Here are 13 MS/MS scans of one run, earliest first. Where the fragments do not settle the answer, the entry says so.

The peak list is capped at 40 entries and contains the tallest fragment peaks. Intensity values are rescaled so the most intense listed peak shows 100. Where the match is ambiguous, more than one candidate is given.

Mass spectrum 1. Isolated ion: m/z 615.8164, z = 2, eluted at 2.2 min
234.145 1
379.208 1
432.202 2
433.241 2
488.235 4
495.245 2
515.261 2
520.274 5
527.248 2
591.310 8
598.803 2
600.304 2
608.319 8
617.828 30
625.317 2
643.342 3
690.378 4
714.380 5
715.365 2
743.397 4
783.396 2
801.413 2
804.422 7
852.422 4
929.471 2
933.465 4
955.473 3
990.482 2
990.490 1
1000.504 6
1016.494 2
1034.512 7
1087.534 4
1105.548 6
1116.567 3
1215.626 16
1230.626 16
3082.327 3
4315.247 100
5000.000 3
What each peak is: 488.235 y4; 715.365 y6 +VQ; 852.422 y7 +H; 495.245 y8(2+) +H; 379.208 b3 +LQH; 743.397 b6 +HVQ; 955.473 b8 +PD; 1230.626 p
Candidate: LQHHVQPDEK
Assignment confidence: 90%
Could also be: none close
Formula: C53H83N17O17
Bond coverage: 5 of 9
Neutral mass: 1229.618 Da

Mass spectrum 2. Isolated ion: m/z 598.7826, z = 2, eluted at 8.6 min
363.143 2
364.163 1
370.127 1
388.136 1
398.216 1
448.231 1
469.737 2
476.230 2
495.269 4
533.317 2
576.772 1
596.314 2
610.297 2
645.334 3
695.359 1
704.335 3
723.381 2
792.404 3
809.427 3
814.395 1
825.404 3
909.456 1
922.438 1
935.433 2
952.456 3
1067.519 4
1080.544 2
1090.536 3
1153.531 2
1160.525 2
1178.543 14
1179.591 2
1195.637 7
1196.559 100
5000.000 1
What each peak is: 533.317 y4; 809.427 y6 +FE; 469.737 y7(2+) +E; 1067.519 y8 +E; 388.136 b3 +EEE; 645.334 y5-NH3; 792.404 y6-NH3; 370.127 b3-H2O; 1196.559 p
Candidate: EEEFETTRR
Assignment confidence: 90%
Could also be: none close
Formula: C49H77N15O20
Bond coverage: 4 of 8
Neutral mass: 1195.551 Da

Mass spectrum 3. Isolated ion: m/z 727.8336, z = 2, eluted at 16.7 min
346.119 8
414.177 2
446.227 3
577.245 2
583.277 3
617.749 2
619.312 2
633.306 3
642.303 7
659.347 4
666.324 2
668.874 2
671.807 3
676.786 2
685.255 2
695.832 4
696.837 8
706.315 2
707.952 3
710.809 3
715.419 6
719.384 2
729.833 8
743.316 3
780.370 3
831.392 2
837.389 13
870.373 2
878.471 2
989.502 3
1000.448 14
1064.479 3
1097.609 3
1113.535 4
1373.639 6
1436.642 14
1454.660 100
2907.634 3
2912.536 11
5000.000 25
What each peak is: 446.227 y4; 715.419 y6 +LR; 878.471 y7 +Y; 642.303 y10(2+) +EM(+15.99)E; 989.502 y8-H2O; 633.306 y10-H2O(2+); 695.832 p-CH4SO(2+); 1454.660 p
Candidate: NGEM(+15.99)EYLRPDSK
Assignment confidence: 90%
Could also be: none close
Formula: C60H95N17O23S
Bond coverage: 4 of 11
Neutral mass: 1453.653 Da

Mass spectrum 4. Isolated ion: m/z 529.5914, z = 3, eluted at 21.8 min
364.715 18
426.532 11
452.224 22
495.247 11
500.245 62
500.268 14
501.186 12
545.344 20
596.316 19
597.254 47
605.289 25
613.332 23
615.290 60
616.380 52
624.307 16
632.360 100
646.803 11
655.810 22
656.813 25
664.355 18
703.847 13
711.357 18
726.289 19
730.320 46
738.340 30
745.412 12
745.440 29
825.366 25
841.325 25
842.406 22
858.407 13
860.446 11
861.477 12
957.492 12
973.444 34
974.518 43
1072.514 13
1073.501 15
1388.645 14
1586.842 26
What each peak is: 452.224 y3 +YNR; 615.290 y4 +Y; 730.320 y5 +D; 858.407 y6 +K; 973.444 y7 +D; 1072.514 y8 +V; 605.289 y9(2+) +H; 655.810 y10(2+) +T; 646.803 y10-H2O(2+); 703.847 y11-NH3(2+); 596.316 b5-H2O; 711.357 b6-H2O
Candidate: YLTHVDKDYYNR
Assignment confidence: 99%
Could also be: none close
Formula: C72H103N19O22
Bond coverage: 8 of 11
Neutral mass: 1585.752 Da

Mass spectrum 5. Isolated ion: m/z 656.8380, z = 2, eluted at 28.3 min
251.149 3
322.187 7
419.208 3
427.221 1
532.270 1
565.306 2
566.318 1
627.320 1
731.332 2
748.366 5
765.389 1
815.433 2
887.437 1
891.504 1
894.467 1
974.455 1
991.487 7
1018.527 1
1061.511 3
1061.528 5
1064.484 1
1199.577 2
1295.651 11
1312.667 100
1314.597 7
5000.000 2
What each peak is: 322.187 y2 +FR; 565.306 y4 +KD; 894.467 y7 +TID; 419.208 b3 +RFD; 748.366 b6 +TID; 991.487 b8 +KD; 731.332 b6-NH3; 974.455 b8-NH3; 1312.667 p
Candidate: RFDTIDKDFR
Assignment confidence: 90%
Could also be: none close
Formula: C58H89N17O18
Bond coverage: 3 of 9
Neutral mass: 1311.661 Da

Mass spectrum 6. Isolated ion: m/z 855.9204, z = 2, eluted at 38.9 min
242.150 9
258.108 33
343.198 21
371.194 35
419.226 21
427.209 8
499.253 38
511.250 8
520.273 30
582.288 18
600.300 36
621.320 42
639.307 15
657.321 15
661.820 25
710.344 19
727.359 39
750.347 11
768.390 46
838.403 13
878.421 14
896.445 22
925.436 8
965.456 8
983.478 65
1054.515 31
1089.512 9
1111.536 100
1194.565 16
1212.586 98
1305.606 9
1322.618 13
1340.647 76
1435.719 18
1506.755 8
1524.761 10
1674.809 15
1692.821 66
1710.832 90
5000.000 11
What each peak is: 419.226 y4; 520.273 y5 +T; 621.320 y6 +T; 768.390 y7 +F; 896.445 y8 +Q; 983.478 y9 +S; 1054.515 y10 +A; 1111.536 y11 +G; 1212.586 y12 +T; 1340.647 y13 +Q; 1524.761 y15 +AL; 258.108 b3 +ADA; 371.194 b4 +L; 499.253 b5 +Q; 600.300 b6 +T; 657.321 b7 +G; 1194.565 y12-H2O; 661.820 y13-H2O(2+); 1435.719 y14-H2O; 1506.755 y15-H2O; 582.288 b6-H2O; 639.307 b7-H2O; 710.344 b8-H2O; 925.436 b10-H2O; 343.198 a4; 1710.832 p; 242.150 int. LQ
Candidate: ADALQTGASQFTTNASK
Assignment confidence: 99%
Could also be: none close
Formula: C71H115N21O28
Bond coverage: 12 of 16
Neutral mass: 1709.826 Da

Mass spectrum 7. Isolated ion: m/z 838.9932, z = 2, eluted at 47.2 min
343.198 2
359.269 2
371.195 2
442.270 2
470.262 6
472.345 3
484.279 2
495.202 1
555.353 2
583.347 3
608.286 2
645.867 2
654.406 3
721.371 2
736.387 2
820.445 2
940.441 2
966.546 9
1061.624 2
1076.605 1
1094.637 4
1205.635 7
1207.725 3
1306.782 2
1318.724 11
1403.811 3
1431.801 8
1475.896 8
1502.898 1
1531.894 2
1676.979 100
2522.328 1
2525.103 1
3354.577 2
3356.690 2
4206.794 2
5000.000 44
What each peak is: 359.269 y3 +LVK; 472.345 y4 +I; 966.546 y8; 1094.637 y9 +K; 1207.725 y10 +I; 1306.782 y11 +V; 371.195 b4; 470.262 b5 +V; 583.347 b6 +I; 1076.605 b10; 1205.635 b11 +E; 1318.724 b12 +I; 1431.801 b13 +L; 343.198 a4; 442.270 a5; 555.353 a6; 1403.811 a13; 1676.979 p; 495.202 int. PMHE; 608.286 int. PMHEI; 721.371 int. PMHEIL
Candidate: AEGIVIKPMHEILVK
Assignment confidence: 99%
Could also be: none close
Formula: C77H133N19O20S
Bond coverage: 8 of 14
Neutral mass: 1675.972 Da

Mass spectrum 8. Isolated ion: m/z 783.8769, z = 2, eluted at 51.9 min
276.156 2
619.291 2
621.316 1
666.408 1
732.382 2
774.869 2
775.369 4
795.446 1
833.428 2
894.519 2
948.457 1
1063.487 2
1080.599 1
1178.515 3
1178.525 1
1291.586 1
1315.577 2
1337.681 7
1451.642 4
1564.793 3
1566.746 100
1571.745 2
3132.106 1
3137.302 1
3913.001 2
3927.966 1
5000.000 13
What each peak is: 276.156 y2 +EK; 948.457 y8; 619.291 b4; 732.382 b5 +L; 1178.515 b9; 1291.586 b10 +L; 774.869 p-H2O(2+); 775.369 p-NH3(2+); 1566.746 p
Candidate: WREFLSDDELEK
Assignment confidence: 90%
Could also be: none close
Formula: C70H103N17O24
Bond coverage: 4 of 11
Neutral mass: 1565.739 Da

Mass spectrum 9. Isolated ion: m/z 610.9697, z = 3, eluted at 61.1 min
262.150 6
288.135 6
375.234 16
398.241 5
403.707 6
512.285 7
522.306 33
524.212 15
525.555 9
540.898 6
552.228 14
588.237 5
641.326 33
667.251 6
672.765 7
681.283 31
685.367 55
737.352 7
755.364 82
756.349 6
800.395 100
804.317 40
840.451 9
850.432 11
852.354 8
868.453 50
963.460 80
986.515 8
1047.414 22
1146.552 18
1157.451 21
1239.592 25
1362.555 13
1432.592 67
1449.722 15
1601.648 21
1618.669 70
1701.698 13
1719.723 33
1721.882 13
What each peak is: 262.150 y2 +SR; 375.234 y3 +L; 522.306 y4 +F; 685.367 y5 +Y; 800.395 y6 +D; 963.460 y7 +Y; 398.241 b4; 512.285 b5 +N; 641.326 b6 +E; 755.364 b7 +N; 868.453 b8 +L; 1146.552 b10 +YD; 737.352 b7-H2O; 850.432 b8-H2O
Candidate: KPATNENLYDYFLSR
Assignment confidence: 99%
Could also be: none close
Formula: C83H123N21O26
Bond coverage: 10 of 14
Neutral mass: 1829.887 Da

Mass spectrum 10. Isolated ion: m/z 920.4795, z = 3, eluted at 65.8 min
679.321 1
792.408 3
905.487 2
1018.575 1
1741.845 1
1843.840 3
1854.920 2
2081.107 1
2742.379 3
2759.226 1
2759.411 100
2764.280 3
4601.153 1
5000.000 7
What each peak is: 679.321 y6; 792.408 y7 +I; 905.487 y8 +I; 1018.575 y9 +L; 1741.845 b15; 1854.920 b16 +L; 2081.107 b18 +II; 2759.411 p
Candidate: VVAEERPDLEEMKNTLIISNATMR
Assignment confidence: 60%
Could also be: none close
Neutral mass: 2758.417 Da

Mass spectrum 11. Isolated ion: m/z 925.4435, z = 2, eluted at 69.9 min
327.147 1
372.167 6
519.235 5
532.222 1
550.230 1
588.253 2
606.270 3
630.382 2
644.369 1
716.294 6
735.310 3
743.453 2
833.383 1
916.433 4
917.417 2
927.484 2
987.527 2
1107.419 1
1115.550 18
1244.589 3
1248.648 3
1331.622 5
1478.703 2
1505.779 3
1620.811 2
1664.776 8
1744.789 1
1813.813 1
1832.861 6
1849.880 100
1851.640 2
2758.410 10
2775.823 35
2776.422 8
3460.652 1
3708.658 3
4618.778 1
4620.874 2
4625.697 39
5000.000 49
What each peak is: 630.382 y5; 987.527 y8 +DEI; 1248.648 y10 +NF; 1505.779 y12 +EK; 1620.811 y13 +D; 716.294 b6; 1107.419 b9 +FDE; 916.433 p-H2O(2+); 1849.880 p
Candidate: DNDEKNFDEIIEQIK
Assignment confidence: 90%
Could also be: none close
Formula: C79H124N20O31
Bond coverage: 7 of 14
Neutral mass: 1848.872 Da

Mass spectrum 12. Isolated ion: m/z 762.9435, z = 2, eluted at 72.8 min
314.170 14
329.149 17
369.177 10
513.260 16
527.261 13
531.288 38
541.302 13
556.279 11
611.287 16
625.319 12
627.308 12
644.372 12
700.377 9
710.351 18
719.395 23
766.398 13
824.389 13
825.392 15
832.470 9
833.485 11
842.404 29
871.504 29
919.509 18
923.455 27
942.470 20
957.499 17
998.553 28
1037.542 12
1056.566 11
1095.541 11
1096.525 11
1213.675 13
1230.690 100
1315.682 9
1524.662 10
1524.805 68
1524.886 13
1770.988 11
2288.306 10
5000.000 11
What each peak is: 531.288 y5; 644.372 y6 +L; 871.504 y8 +NI; 314.170 b3 +LAE; 541.302 b5 +LN
Candidate: LAELNINILPASTR
Assignment confidence: 90%
Could also be: none close
Formula: C67H117N19O21
Bond coverage: 5 of 13
Neutral mass: 1523.872 Da

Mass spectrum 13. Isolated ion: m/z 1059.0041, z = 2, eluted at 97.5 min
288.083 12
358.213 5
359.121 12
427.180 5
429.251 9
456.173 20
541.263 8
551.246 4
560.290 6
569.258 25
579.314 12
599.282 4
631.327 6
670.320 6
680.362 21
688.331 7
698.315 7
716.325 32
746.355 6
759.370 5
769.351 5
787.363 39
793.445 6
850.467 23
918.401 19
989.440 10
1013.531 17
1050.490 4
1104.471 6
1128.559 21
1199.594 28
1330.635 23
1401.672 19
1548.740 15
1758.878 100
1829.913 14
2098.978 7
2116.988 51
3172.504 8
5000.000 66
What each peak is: 579.314 y5; 680.362 y6 +T; 793.445 y7 +L; 850.467 y8 +G; 1013.531 y9 +Y; 1128.559 y10 +D; 1199.594 y11 +A; 1330.635 y12 +M; 1401.672 y13 +A; 1548.740 y14 +F; 1758.878 y16 +PI; 1829.913 y17 +A; 288.083 b3 +DGD; 359.121 b4 +A; 456.173 b5 +P; 569.258 b6 +I; 716.325 b7 +F; 787.363 b8 +A; 918.401 b9 +M; 989.440 b10 +A; 1104.471 b11 +D; 551.246 b6-H2O; 698.315 b7-H2O; 769.351 b8-H2O; 541.263 a6; 688.331 a7; 759.370 a8; 1050.490 p-NH3(2+); 2116.988 p; 358.213 int. PIF; 429.251 int. APIF; 560.290 int. PIFAM; 631.327 int. PIFAMA
Candidate: DGDAPIFAMADYGLTGDLFK
Assignment confidence: 99%
Could also be: none close
Formula: C96H141N21O31S
Bond coverage: 13 of 19
Neutral mass: 2115.994 Da

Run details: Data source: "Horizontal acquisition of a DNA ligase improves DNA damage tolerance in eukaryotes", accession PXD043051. Organism of origin: Adineta vaga. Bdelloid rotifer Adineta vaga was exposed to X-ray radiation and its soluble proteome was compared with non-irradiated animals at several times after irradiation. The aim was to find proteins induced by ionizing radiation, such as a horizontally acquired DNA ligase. Conditions of this sample: material: whole animal soluble protein extract. The protein sample was treated with trypsin for digestion. These spectra were measured on timsTOF Pro.